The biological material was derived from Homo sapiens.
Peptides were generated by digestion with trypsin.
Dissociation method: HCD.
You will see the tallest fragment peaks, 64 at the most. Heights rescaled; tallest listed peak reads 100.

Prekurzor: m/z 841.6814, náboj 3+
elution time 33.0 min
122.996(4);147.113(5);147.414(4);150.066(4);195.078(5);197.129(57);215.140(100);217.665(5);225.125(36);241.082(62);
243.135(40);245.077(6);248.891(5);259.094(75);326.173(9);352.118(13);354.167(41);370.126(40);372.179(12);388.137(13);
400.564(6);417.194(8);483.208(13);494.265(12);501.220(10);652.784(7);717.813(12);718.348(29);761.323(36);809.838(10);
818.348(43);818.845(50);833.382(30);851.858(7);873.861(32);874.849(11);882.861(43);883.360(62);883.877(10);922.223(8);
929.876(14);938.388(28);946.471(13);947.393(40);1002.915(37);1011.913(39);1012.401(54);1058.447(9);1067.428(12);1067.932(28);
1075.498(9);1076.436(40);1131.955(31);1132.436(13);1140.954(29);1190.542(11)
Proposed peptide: ELEEEEENSDEDELDSHTM[Oxidation]VK
Chance of being right: 99%
Mods: oxidation on M19 | Formula: C100H155N25O49S | Calculated monoisotopic mass: 2522.0126 Da | Mass error: +3.9 ppm | Backbone bonds with an ion: 15 of 20 | Measured neutral mass: 2522.022 Da | Stretches of unproven order: E1-L2, D10-E11, S16-H17, T18-V20
Fragment ions: 147.113: y1, 494.265: y4, 718.348: y6, 833.382: y7, 417.194: y7++, 946.471: y8, 1075.498: y9, 1190.542: y10, 717.813: y12++, 761.323: y13++, 818.348: y14++, 882.861: y15++, 947.393: y16++, 1011.913: y17++, 1076.436: y18++, 1140.954: y19++, 243.135: b2, 372.179: b3, 501.220: b4, 809.838: y14-NH3++, 873.861: y15-H2O++, 938.388: y16-H2O++, 1002.915: y17-H2O++, 1067.428: y18-H2O++, 1067.932: y18-NH3++, 1131.955: y19-H2O++, 1132.436: y19-NH3++, 225.125: b2-H2O, 354.167: b3-H2O, 483.208: b4-H2O, 215.140: a2, 241.082: int. EE-H2O, 245.077: int. DE, 259.094: int. EE, 370.126: int. EEE-H2O, 388.137: int. EEE, 818.845: y14++ M+1, 883.360: y15++ M+1